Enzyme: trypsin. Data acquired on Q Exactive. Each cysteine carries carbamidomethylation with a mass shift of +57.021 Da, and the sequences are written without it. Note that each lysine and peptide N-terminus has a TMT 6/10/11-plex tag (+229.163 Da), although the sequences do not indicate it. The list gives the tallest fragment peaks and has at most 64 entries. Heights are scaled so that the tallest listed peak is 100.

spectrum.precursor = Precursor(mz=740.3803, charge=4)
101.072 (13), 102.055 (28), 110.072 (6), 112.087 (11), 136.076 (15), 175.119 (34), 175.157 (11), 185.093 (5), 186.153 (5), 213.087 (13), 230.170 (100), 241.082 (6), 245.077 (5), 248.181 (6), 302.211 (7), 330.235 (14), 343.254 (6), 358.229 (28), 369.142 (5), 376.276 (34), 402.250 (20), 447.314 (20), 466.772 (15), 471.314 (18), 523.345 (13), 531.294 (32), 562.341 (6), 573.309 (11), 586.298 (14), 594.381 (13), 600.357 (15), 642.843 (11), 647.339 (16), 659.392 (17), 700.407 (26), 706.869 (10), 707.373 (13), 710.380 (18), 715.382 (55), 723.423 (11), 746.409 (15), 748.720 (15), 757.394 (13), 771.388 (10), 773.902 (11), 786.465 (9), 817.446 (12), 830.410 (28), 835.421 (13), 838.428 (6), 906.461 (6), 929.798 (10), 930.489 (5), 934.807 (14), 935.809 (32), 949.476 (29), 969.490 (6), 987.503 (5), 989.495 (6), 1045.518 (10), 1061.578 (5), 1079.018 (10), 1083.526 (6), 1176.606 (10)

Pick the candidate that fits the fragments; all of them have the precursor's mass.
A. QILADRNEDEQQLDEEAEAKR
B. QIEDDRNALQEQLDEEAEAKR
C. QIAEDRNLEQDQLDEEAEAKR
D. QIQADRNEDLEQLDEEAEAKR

B. Count of matched b and y ions: 14 for A, 21 for B, 12 for C and 14 for D.

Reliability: 99%
Annotated peaks: 175.119 -> y1, 302.211 -> y3²⁺, 402.250 -> y5²⁺, 466.772 -> y6²⁺, 1061.578 -> y7, 531.294 -> y7²⁺, 1176.606 -> y8, 773.902 -> y11²⁺, 710.380 -> y16³⁺, 748.720 -> y17³⁺, 358.229 -> b1, 471.314 -> b2, 600.357 -> b3, 715.382 -> b4, 830.410 -> b5, 586.298 -> b8²⁺, 642.843 -> b9²⁺, 706.869 -> b10²⁺, 771.388 -> b11²⁺, 835.421 -> b12²⁺, 949.476 -> b14²⁺, 786.465 -> y5-NH3, 969.490 -> b6-NH3, 1083.526 -> b7-NH3, 330.235 -> a1, 245.077 -> ED internal, 101.072 -> Imm-Q, 102.055 -> Imm-E, 112.087 -> Imm-R-NH3, 230.170 -> tag ion, 707.373 -> b10²⁺ M+1